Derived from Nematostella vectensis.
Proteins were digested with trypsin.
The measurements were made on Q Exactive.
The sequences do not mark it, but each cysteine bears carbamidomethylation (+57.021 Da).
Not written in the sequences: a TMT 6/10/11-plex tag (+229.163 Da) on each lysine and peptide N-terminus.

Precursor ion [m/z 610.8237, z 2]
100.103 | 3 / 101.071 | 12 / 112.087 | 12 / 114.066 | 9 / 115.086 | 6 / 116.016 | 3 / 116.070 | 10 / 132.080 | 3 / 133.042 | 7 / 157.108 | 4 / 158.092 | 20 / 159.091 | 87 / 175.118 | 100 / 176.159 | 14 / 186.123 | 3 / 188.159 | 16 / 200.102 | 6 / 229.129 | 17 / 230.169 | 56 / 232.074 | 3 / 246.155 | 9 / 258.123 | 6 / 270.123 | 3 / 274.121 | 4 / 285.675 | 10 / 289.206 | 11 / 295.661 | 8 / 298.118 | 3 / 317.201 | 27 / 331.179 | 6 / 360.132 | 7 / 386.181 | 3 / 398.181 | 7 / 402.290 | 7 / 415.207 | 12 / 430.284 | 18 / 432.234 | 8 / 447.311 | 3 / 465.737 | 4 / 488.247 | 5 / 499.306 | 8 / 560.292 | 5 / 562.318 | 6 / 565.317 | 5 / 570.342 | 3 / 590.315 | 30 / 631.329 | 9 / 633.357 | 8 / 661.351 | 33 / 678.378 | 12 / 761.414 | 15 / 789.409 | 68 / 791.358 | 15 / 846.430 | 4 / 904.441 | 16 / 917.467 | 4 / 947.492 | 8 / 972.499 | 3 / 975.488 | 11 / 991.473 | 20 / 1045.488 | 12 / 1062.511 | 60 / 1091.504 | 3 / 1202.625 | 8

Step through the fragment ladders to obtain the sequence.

The precursor sits at m/z 610.8237 with charge 2+, so the neutral mass is 1219.633 Da.

The y ladder begins at 19.018 (water plus a proton) and is read from the C-terminus:
y1 175.118: +156.100 = R
y2 246.155: +71.037 = A
y3 432.234: +186.079 = W
y4 560.292: +128.058 = Q
y5 631.329: +71.037 = A
y6 791.358: +160.029 = C(+57.02)
y7 904.441: +113.083 = L/I
Intact peptide (MH+) less the final y ion: 316.20 = S with the terminal +229.16

Take a proton (1.007) as the start and read the b series from the N-terminus:
b1 317.201: +316.194 = S with the terminal +229.16
b2 430.284: +113.083 = L/I
b3 590.315: +160.031 = C(+57.02)
b4 661.351: +71.036 = A
b5 789.409: +128.058 = Q
b6 975.488: +186.079 = W
Delta (MH+ - H2O - last b): 227.14 = tentatively A + R, or L/I + N, or Q + V, order unknown

Answer: the peptide is SLCAQWAR, with calculated mass 1219.633 Da. Note that the steps do not separate L from I.

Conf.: confident, 99%
Marked peaks: y1 175.118, y2 246.155, y3 432.234, y4 560.292, y5 631.329, y6 791.358, y7 904.441, b1 317.201, b2 430.284, b3 590.315, b4 661.351, b5 789.409, b6 975.488, y1-H2O 157.108, y1-NH3 158.092, y2-NH3 229.129, y3-NH3 415.207, a1 289.206, a2 402.290, a3 562.318, a4 633.357, a5 761.414, a6 947.492, internal-AQ 200.102, internal-CA 232.074, internal-WA 258.123, internal-LC 274.121, internal-CAQ 360.132, internal-AQW 386.181, immonium Q 101.071, immonium R-NH3 112.087, immonium C(cam) 133.042, immonium W 159.091, whole tag 230.169